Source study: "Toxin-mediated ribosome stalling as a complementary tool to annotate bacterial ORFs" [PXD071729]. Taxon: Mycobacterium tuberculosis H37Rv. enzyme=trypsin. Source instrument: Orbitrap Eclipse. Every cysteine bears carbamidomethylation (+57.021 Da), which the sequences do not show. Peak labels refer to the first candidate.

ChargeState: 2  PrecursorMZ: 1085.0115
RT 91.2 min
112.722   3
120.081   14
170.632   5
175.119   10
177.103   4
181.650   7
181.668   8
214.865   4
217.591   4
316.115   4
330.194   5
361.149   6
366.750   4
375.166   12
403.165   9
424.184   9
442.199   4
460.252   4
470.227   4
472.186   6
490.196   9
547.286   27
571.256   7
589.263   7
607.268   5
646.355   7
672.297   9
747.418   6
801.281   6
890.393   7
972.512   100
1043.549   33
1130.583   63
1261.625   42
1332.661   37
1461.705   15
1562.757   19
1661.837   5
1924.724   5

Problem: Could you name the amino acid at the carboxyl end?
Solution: Residue: arginine (R).

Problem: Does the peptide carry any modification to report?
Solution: No, there is none to report.

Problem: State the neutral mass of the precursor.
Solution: By the relation M = (m/z − 1.00728) × 2, M is 2168.008 Da.

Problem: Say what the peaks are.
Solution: 972.512 -> y9 | 1130.583 -> y11 | 1261.625 -> y12 | 1332.661 -> y13 | 1043.549 -> y10 | 547.286 -> y5 | 1562.757 -> y15 | 1461.705 -> y14 | 120.081 -> Imm-F | 175.119 -> y1 | 403.165 -> b4-H2O | 490.196 -> b5-H2O | 890.393 -> b9-H2O | 589.263 -> b6-H2O | 646.355 -> y6 | 1661.837 -> y16 | 607.268 -> b6 | 460.252 -> y4

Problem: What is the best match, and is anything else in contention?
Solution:
* ESGFSVTEAMSAPQTVSGIDR	0.99

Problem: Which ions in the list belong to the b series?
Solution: b6.

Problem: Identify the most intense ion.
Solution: The identity of the m/z 972.512 peak is y9: the last 9 residues (PQTVSGIDR), charge 1+.

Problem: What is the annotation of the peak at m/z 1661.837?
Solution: The peak at m/z 1661.837 is y16: the last 16 residues (VTEAMSAPQTVSGIDR), charge 1+.

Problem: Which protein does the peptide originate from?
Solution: Mycolipanoate synthase (msl3, A0A089QRB9), residues 576 to 596.